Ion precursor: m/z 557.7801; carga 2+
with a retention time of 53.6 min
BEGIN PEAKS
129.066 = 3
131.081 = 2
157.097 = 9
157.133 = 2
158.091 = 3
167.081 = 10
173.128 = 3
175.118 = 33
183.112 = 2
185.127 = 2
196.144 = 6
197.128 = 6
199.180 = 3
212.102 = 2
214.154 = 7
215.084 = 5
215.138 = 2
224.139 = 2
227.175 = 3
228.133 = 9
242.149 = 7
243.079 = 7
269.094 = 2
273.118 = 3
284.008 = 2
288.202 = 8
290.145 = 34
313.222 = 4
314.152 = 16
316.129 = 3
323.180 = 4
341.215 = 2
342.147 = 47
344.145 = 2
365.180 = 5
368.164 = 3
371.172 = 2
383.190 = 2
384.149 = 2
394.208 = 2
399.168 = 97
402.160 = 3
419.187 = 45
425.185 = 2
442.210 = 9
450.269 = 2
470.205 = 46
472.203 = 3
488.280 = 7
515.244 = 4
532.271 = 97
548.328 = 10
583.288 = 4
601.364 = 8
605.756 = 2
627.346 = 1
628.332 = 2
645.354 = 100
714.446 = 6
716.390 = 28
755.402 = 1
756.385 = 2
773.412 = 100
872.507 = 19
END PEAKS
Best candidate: [Gln->pyro-Glu]-QMVGALLEDR (confidence 99%)
Mass error: -2.9 ppm | Explained intensity: 84% | Backbone bonds with an ion: 8 of 9 | Protein's organism: Homo sapiens | Neutral mass: 1113.546 Da
Identified fragments:
BEGIN PEAKS
129.066 = 3 [GA internal]
131.081 = 2 [unknown]
157.097 = 9 [VG internal]
157.133 = 2 [AL-CO internal]
158.091 = 3 [y1-NH3]
167.081 = 10 [unknown]
173.128 = 3 [unknown]
175.118 = 33 [y1]
183.112 = 2 [unknown]
185.127 = 2 [AL internal]
196.144 = 6 [unknown]
197.128 = 6 [unknown]
199.180 = 3 [LL-CO internal]
212.102 = 2 [unknown]
214.154 = 7 [unknown]
215.084 = 5 [a2]
215.138 = 2 [unknown]
224.139 = 2 [unknown]
227.175 = 3 [LL internal]
228.133 = 9 [VGA internal]
242.149 = 7 [GAL internal]
243.079 = 7 [b2]
269.094 = 2 [unknown]
273.118 = 3 [y2-NH3]
284.008 = 2 [unknown]
288.202 = 8 [unknown]
290.145 = 34 [y2]
313.222 = 4 [unknown]
314.152 = 16 [a3]
316.129 = 3 [unknown]
323.180 = 4 [y5++]
341.215 = 2 [VGAL internal]
342.147 = 47 [b3]
344.145 = 2 [unknown]
365.180 = 5 [unknown]
368.164 = 3 [unknown]
371.172 = 2 [a4]
383.190 = 2 [unknown]
384.149 = 2 [unknown]
394.208 = 2 [unknown]
399.168 = 97 [b4]
402.160 = 3 [y3-NH3]
419.187 = 45 [y3]
425.185 = 2 [unknown]
442.210 = 9 [a5]
450.269 = 2 [unknown]
470.205 = 46 [b5]
472.203 = 3 [unknown]
488.280 = 7 [unknown]
515.244 = 4 [y4-NH3]
532.271 = 97 [y4]
548.328 = 10 [unknown]
583.288 = 4 [b6]
601.364 = 8 [unknown]
605.756 = 2 [unknown]
627.346 = 1 [y5-H2O]
628.332 = 2 [y5-NH3]
645.354 = 100 [y5]
714.446 = 6 [unknown]
716.390 = 28 [y6]
755.402 = 1 [y7-H2O]
756.385 = 2 [y7-NH3]
773.412 = 100 [y7]
872.507 = 19 [unknown]
END PEAKS

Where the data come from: The sample under study is from Homo sapiens. For digestion, trypsin was used. The method of fragmentation was HCD.